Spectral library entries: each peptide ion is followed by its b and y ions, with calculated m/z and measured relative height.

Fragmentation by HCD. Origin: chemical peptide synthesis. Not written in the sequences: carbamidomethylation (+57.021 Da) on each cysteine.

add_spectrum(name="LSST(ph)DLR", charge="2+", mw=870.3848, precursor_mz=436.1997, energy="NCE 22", x=[175.119, 201.123, 288.203, 336.142, 379.658, 403.230, 584.196, 671.276, 758.308], RelativeIntensity=[8.0, 47.0, 30.0, 8.0, 14.0, 15.0, 8.0, 61.0, 100.0], label=["y1", "b2", "y2", "y5^2", "y6^2", "y3", "b5", "y5", "y6"])

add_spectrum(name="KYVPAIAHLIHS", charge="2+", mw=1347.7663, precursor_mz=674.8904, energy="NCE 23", x=[243.109, 292.166, 356.193, 391.234, 469.277, 479.777, 497.298, 529.311, 553.840, 559.324, 606.336, 610.843, 622.369, 672.408, 677.373, 743.445, 790.457, 861.494, 880.504, 958.547, 993.588, 1057.615, 1106.672, 1220.679], RelativeIntensity=[31.0, 9.0, 7.0, 71.0, 4.0, 9.0, 2.0, 16.0, 3.0, 2.0, 6.0, 11.0, 49.0, 8.0, 15.0, 3.0, 2.0, 3.0, 2.0, 100.0, 5.0, 16.0, 23.0, 9.0], label=["y2", "b2", "y3", "b3", "y4", "y9^2", "b9^2", "y10^2", "b10^2", "b5", "y5", "y11^2", "b11^2", "b6", "y6", "b7", "y7", "y8", "b8", "y9", "b9", "y10", "b10", "y11"])

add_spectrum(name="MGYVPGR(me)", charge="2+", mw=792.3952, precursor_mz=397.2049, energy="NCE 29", x=[189.069, 189.135, 246.156, 343.209, 352.133, 442.277, 605.341, 662.362], RelativeIntensity=[18.0, 30.0, 3.0, 100.0, 31.0, 35.0, 28.0, 91.0], label=["b2", "y1", "y2", "y3", "b3", "y4", "y5", "y6"])

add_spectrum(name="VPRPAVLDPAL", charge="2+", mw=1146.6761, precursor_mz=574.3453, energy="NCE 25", x=[132.102, 203.139, 300.192, 353.230, 415.219, 424.753, 473.279, 508.798, 521.319, 524.811, 528.303, 620.388, 733.472, 795.461, 848.499, 1016.589], RelativeIntensity=[4.0, 2.0, 67.0, 2.0, 10.0, 22.0, 40.0, 22.0, 2.0, 2.0, 1.0, 9.0, 18.0, 1.0, 100.0, 10.0], label=["y1", "y2", "y3", "b3", "y4", "b8^2", "b9^2", "b10^2", "b5", "y10^2", "y5", "b6", "b7", "y8", "b8", "b10"])

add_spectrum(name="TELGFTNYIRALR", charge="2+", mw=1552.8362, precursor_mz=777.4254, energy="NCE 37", x=[175.119, 231.098, 288.203, 344.182, 359.240, 396.248, 401.203, 453.269, 503.793, 515.341, 548.271, 577.327, 605.838, 628.425, 662.380, 726.902, 791.489, 905.532, 926.425, 1006.579, 1153.648, 1195.611, 1210.669, 1266.648, 1323.753, 1379.732], RelativeIntensity=[65.0, 100.0, 6.0, 7.0, 20.0, 3.0, 11.0, 4.0, 7.0, 3.0, 2.0, 7.0, 16.0, 2.0, 80.0, 10.0, 4.0, 5.0, 1.0, 9.0, 3.0, 6.0, 10.0, 4.0, 3.0, 8.0], label=["y1", "b2", "y2", "b3", "y3", "y6^2", "b4", "y7^2", "y8^2", "y4", "b5", "y9^2", "y10^2", "y5", "y11^2", "y12^2", "y6", "y7", "b8", "y8", "y9", "b10", "y10", "b11", "y11", "b12"])

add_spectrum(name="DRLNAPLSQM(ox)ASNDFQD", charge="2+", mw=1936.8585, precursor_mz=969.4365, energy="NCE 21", x=[262.103, 272.135, 385.219, 409.172, 499.262, 524.199, 570.299, 607.303, 638.242, 667.352, 707.841, 725.274, 765.354, 780.436, 796.311, 838.888, 867.468, 902.918, 911.923, 943.346, 995.527, 1071.405, 1142.562, 1158.437, 1213.599, 1300.631, 1368.574, 1414.674, 1439.611, 1529.701], RelativeIntensity=[41.0, 8.0, 8.0, 17.0, 25.0, 8.0, 100.0, 1.0, 10.0, 2.0, 2.0, 18.0, 15.0, 56.0, 16.0, 29.0, 21.0, 83.0, 2.0, 17.0, 27.0, 9.0, 16.0, 21.0, 21.0, 9.0, 25.0, 4.0, 4.0, 2.0], label=["y2", "b2", "b3", "y3", "b4", "y4", "b5", "b11^2", "y5", "b6", "b13^2", "y6", "b14^2", "b7", "y7", "b15^2", "b8", "b16^2", "y16^2", "y8", "b9", "y9", "b10", "y10", "b11", "b12", "y12", "b13", "y13", "b14"])

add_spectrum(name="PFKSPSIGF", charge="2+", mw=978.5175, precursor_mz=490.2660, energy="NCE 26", x=[166.086, 223.108, 245.128, 322.674, 336.192, 373.223, 379.216, 407.727, 423.224, 460.255, 520.277, 557.308, 607.309, 644.340, 735.404, 757.424, 814.446, 882.472], RelativeIntensity=[52.0, 100.0, 27.0, 6.0, 11.0, 15.0, 48.0, 22.0, 2.0, 17.0, 19.0, 3.0, 15.0, 23.0, 76.0, 60.0, 24.0, 72.0], label=["y1", "y2", "b2", "b6^2", "y3", "b3", "b7^2", "b8^2", "y4", "b4", "y5", "b5", "y6", "b6", "y7", "b7", "b8", "y8"])

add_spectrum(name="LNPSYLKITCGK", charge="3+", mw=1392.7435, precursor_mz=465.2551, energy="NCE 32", x=[147.113, 204.134, 228.134, 289.652, 353.699, 364.165, 410.241, 465.213, 491.773, 535.289, 578.297, 583.816, 640.837, 706.392, 819.476, 982.539, 1069.571], RelativeIntensity=[7.0, 14.0, 35.0, 1.0, 6.0, 21.0, 6.0, 48.0, 16.0, 35.0, 46.0, 100.0, 7.0, 37.0, 23.0, 16.0, 17.0], label=["y1", "y2", "b2", "y5^2", "y6^2", "y3", "y7^2", "y4", "y8^2", "y9^2", "y5", "y10^2", "y11^2", "y6", "y7", "y8", "y9"])

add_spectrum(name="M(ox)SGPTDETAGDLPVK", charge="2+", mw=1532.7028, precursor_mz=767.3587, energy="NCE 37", x=[147.113, 235.075, 246.181, 292.096, 343.234, 456.318, 490.197, 571.345, 605.224, 621.814, 628.366, 699.404, 800.451, 929.494, 1044.521, 1145.568, 1242.621, 1299.643, 1386.675], RelativeIntensity=[29.0, 73.0, 11.0, 13.0, 100.0, 46.0, 2.0, 5.0, 2.0, 6.0, 20.0, 22.0, 29.0, 20.0, 24.0, 16.0, 14.0, 10.0, 7.0], label=["y1", "b2", "y2", "b3", "y3", "y4", "b5", "y5", "b6", "y12^2", "y6", "y7", "y8", "y9", "y10", "y11", "y12", "y13", "y14"])

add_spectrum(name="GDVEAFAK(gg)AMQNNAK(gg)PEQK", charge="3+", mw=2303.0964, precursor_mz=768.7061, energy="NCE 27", x=[147.113, 173.056, 272.124, 275.171, 401.167, 472.204, 501.267, 585.797, 619.272, 651.317, 686.836, 690.309, 743.405, 807.904, 814.442, 843.423, 916.957, 928.485, 952.476, 1003.484, 1016.997, 1042.528, 1301.627, 1372.664], RelativeIntensity=[8.0, 6.0, 20.0, 10.0, 13.0, 9.0, 100.0, 5.0, 8.0, 6.0, 5.0, 4.0, 17.0, 18.0, 11.0, 32.0, 31.0, 9.0, 35.0, 8.0, 23.0, 18.0, 11.0, 14.0], label=["y1", "b2", "b3", "y2", "b4", "b5", "y4", "y9^2", "b6", "y10^2", "y11^2", "b7", "y5", "y12^2", "y6", "y13^2", "y14^2", "y7", "y15^2", "b9", "y16^2", "y8", "y10", "y11"])

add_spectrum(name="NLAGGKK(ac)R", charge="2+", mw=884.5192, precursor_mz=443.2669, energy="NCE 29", x=[175.119, 228.134, 265.674, 294.185, 299.171, 329.703, 356.193, 386.245, 530.341, 587.362, 658.399, 771.484], RelativeIntensity=[9.0, 34.0, 1.0, 7.0, 8.0, 35.0, 1.0, 16.0, 7.0, 51.0, 100.0, 3.0], label=["y1", "b2", "y4^2", "y5^2", "b3", "y6^2", "b4", "y7^2", "y4", "y5", "y6", "y7"])

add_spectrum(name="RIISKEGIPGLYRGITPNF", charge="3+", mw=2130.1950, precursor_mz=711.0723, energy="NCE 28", x=[166.086, 270.192, 280.129, 364.227, 377.182, 383.277, 392.737, 449.279, 470.309, 478.230, 497.806, 526.317, 582.859, 598.404, 617.833, 727.446, 742.441, 770.952, 784.468, 804.436, 827.494, 878.017, 897.552, 967.500, 983.565, 1080.584, 1137.605, 1234.658], RelativeIntensity=[26.1, 4.3, 10.9, 10.9, 89.1, 23.9, 15.2, 43.5, 15.2, 19.6, 13.0, 8.7, 6.5, 15.2, 93.5, 13.0, 8.7, 4.3, 13.0, 4.3, 30.4, 100.0, 91.3, 10.9, 43.5, 4.3, 13.0, 100.0], label=["y1", "b2", "y2", "b6^2", "y3", "b3", "b7^2", "b8^2", "b4", "y4", "b9^2", "b10^2", "b11^2", "b5", "y11^2", "b6", "b13^2", "b14^2", "b7", "y7", "b15^2", "b16^2", "b8", "y8", "b18^2", "y9", "y10", "y11"])

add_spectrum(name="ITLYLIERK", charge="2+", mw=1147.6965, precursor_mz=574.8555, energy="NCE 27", x=[147.113, 215.139, 303.214, 328.223, 329.716, 411.248, 432.257, 467.790, 491.286, 501.803, 518.313, 545.341, 604.370, 658.425, 717.455, 821.488, 846.497, 934.572, 1002.598, 1035.620], RelativeIntensity=[8.0, 58.0, 22.0, 14.0, 2.0, 17.0, 21.0, 100.0, 21.0, 3.0, 86.0, 60.0, 9.0, 86.0, 2.0, 99.0, 2.0, 79.0, 6.0, 24.0], label=["y1", "b2", "y2", "b3", "y5^2", "y6^2", "y3", "y7^2", "b4", "b8^2", "y8^2", "y4", "b5", "y5", "b6", "y6", "b7", "y7", "b8", "y8"])